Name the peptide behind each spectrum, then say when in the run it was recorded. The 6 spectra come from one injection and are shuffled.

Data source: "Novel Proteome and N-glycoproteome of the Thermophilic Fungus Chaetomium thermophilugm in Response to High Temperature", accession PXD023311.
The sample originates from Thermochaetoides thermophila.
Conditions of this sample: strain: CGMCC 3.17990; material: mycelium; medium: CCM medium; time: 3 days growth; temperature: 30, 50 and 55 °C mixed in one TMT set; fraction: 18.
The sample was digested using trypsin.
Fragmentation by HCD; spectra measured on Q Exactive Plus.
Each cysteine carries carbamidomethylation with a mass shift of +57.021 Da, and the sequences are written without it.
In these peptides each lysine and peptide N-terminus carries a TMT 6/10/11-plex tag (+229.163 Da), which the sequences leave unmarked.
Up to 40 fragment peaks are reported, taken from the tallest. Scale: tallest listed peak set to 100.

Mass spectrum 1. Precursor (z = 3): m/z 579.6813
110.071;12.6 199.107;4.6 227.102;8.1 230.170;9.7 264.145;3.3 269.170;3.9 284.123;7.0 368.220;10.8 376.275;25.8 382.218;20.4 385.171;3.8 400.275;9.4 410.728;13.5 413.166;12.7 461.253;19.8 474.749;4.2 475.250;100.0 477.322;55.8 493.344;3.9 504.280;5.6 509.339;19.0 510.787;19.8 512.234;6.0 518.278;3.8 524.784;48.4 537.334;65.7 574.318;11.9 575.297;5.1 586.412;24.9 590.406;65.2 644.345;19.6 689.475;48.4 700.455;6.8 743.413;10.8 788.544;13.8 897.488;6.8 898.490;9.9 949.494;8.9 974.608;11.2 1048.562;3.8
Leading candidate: LGHPEGEVVLTK
Match probability: 0.99
Other possibilities: none close
Peak annotations: Imm-H at 110.07, internal PE-CO at 199.11, internal PE at 227.10, cleaved tag at 230.17, b3^2 at 269.17, internal PEG at 284.12, y1 at 376.28, b5^2 at 382.22, b2 at 400.28, b6^2 at 410.73, internal PEGE at 413.17, b7^2 at 475.25, y2 at 477.32, a3 at 509.34, internal PEGEV at 512.23, b8^2 at 524.78, b3 at 537.33, b9^2 at 574.32, y3 at 590.41, y4 at 689.48, y5 at 788.54, b7 at 949.49, y7 at 974.61, b8 at 1048.56
Probable co-eluting peptide: GELDVPGHNPLK (3+), giving y3 at 586.41, b4 at 644.35, y4 at 700.46, b5 at 743.41, b7 at 897.49
Retention time: 17.8 min

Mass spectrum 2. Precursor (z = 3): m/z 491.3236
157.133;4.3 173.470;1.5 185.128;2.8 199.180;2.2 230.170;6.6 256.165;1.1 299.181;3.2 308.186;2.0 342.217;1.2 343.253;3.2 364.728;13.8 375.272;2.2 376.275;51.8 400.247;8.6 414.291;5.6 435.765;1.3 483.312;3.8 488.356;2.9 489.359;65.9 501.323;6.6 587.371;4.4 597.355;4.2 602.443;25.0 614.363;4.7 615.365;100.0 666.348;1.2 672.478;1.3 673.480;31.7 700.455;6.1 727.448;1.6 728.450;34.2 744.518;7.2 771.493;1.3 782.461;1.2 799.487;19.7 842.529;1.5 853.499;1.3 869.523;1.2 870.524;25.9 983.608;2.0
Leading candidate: LASNLAALLK
Match probability: 0.99
Other possibilities: none close
Peak annotations: internal LA-CO at 157.13, internal LA at 185.13, cleaved tag at 230.17, internal LAA at 256.17, b1 at 343.25, y1 at 376.28, b2 at 414.29, b3-H2O at 483.31, y2 at 489.36, b3 at 501.32, a4 at 587.37, b4-H2O at 597.36, y3 at 602.44, b4 at 615.37, y4 at 673.48, a5 at 700.46, b5 at 728.45, y5 at 744.52, a6 at 771.49, b6-NH3 at 782.46, b6 at 799.49, a7 at 842.53, b7-NH3 at 853.50, b7 at 870.52, b8 at 983.61
Retention time: 33.4 min

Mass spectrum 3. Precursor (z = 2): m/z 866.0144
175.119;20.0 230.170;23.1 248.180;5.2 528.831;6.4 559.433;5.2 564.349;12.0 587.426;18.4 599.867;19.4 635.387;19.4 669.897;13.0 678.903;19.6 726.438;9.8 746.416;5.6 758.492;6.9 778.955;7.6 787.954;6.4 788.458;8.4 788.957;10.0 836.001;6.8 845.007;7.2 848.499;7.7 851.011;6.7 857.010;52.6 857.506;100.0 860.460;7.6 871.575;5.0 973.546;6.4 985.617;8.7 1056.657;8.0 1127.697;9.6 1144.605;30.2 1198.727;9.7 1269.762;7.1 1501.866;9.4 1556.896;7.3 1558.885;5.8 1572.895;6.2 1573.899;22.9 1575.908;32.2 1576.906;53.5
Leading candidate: KGNLNAAAASLSR
Match probability: 0.99
Other possibilities: none close
Peak annotations: y1 at 175.12, cleaved tag at 230.17, b6^2 at 528.83, a1 at 559.43, b7^2 at 564.35, b1 at 587.43, b8^2 at 599.87, b9^2 at 635.39, b10-H2O^2 at 669.90, b10^2 at 678.90, b11-H2O^2 at 726.44, y8 at 746.42, b3 at 758.49, b12^2 at 778.96, precursor-H2O^2 at 857.01, precursor-NH3^2 at 857.51, y9 at 860.46, b4 at 871.58, y10 at 973.55, b5 at 985.62, b6 at 1056.66, b7 at 1127.70, y12 at 1144.61, b8 at 1198.73, b9 at 1269.76
Retention time: 15.3 min

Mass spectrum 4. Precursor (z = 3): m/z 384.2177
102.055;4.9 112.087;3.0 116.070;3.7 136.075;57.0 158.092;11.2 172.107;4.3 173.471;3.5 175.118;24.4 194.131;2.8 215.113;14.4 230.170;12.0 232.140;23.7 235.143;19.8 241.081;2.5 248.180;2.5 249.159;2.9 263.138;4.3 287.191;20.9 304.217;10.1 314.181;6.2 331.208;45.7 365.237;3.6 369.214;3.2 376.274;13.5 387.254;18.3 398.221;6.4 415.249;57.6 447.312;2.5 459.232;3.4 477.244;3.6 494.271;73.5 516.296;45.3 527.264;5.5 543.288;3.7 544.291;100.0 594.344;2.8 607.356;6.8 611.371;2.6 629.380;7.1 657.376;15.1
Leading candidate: GQELYVGR
Match probability: 0.99
Other possibilities: none close
Peak annotations: Imm-E at 102.06, Imm-R-NH3 at 112.09, Imm-Y at 136.08, y1-NH3 at 158.09, y1 at 175.12, y2-NH3 at 215.11, cleaved tag at 230.17, y2 at 232.14, internal YV-CO at 235.14, internal YV at 263.14, b1 at 287.19, y3-NH3 at 314.18, y3 at 331.21, a2 at 387.25, b2-NH3 at 398.22, b2 at 415.25, y4-NH3 at 477.24, y4 at 494.27, a3 at 516.30, b3-NH3 at 527.26, b3 at 544.29, y5 at 607.36, a4 at 629.38, b4 at 657.38
Retention time: 14.3 min

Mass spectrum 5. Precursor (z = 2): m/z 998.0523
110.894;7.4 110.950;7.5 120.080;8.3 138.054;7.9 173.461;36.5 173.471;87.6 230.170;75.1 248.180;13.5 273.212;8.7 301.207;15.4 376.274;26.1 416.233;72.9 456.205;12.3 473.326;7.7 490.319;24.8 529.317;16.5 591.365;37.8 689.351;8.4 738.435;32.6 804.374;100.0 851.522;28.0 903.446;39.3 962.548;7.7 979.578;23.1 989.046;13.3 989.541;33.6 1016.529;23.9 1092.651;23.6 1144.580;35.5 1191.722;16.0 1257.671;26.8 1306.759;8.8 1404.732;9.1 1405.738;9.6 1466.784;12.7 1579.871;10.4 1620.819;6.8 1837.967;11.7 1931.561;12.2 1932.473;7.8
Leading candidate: ADICDVLQLFTNK
Match probability: 0.99
Other possibilities: none close
Peak annotations: Imm-F at 120.08, cleaved tag at 230.17, a1 at 273.21, b1 at 301.21, y1 at 376.27, b2 at 416.23, y2 at 490.32, b3 at 529.32, y3 at 591.37, b4 at 689.35, y4 at 738.44, b5 at 804.37, y5 at 851.52, b6 at 903.45, y6-NH3 at 962.55, y6 at 979.58, precursor-H2O^2 at 989.05, precursor-NH3^2 at 989.54, b7 at 1016.53, y7 at 1092.65, b8 at 1144.58, y8 at 1191.72, b9 at 1257.67, y9 at 1306.76, b10 at 1404.73, b10 isotope at 1405.74, y10 at 1466.78, y11 at 1579.87
Retention time: 36.0 min

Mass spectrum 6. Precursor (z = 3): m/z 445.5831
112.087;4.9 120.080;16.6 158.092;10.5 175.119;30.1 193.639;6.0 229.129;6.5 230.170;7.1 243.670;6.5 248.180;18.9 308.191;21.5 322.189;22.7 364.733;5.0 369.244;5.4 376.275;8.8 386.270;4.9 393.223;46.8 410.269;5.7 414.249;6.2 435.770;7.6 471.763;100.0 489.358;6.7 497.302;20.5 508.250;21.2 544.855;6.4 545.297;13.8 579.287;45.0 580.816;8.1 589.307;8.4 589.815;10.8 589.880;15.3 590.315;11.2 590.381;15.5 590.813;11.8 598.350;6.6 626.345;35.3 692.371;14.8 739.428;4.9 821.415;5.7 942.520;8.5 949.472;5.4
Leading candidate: RQEIADFAR
Match probability: 0.99
Other possibilities: none close
Peak annotations: Imm-R-NH3 at 112.09, Imm-F at 120.08, y1-NH3 at 158.09, y1 at 175.12, b1^2 at 193.64, y2-NH3 at 229.13, cleaved tag at 230.17, b3^2 at 322.19, b1 at 386.27, y3 at 393.22, b5^2 at 414.25, b6^2 at 471.76, b2-NH3 at 497.30, y4 at 508.25, b7^2 at 545.30, y5 at 579.29, b8^2 at 580.82, b3-NH3 at 626.35, y6 at 692.37, b4-NH3 at 739.43, y7 at 821.42, b6 at 942.52, y8 at 949.47
Retention time: 13.9 min